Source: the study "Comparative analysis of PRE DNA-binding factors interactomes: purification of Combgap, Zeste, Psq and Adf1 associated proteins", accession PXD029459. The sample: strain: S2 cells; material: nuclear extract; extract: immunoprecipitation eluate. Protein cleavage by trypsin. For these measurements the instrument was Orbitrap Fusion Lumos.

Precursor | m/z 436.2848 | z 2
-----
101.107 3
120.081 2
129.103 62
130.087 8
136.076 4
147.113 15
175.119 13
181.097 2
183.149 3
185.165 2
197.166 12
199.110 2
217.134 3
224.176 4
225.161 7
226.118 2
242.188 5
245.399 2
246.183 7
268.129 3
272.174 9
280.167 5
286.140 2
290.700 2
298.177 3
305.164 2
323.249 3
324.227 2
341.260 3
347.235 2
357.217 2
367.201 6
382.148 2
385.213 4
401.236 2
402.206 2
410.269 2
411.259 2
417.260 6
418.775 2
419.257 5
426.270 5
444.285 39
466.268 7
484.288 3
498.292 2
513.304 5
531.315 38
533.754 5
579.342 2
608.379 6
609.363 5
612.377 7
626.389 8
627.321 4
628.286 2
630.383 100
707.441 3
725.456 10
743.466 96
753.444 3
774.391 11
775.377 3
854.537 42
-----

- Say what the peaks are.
  147.113	y1 +K
246.183	y2 +V
347.235	y3 +T
444.285	y4 +P
531.315	y5 +S
630.383	y6 +V
743.466	y7 +L
242.188	b2 +KL
341.260	b3 +V
626.389	b6 +SPT
725.456	b7 +V
129.103	y1-H2O
130.087	y1-NH3
426.270	y4-H2O
513.304	y5-H2O
612.377	y6-H2O
224.176	b2-H2O
225.161	b2-NH3
323.249	b3-H2O
324.227	b3-NH3
411.259	b4-NH3
608.379	b6-H2O
609.363	b6-NH3
707.441	b7-H2O
101.107	a1
181.097	internal-PT-H2O
199.110	internal-PT
268.129	internal-SPT-H2O
280.167	internal-PTV-H2O
286.140	internal-SPT
298.177	internal-PTV

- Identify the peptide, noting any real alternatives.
  KLVSPTVK (99%)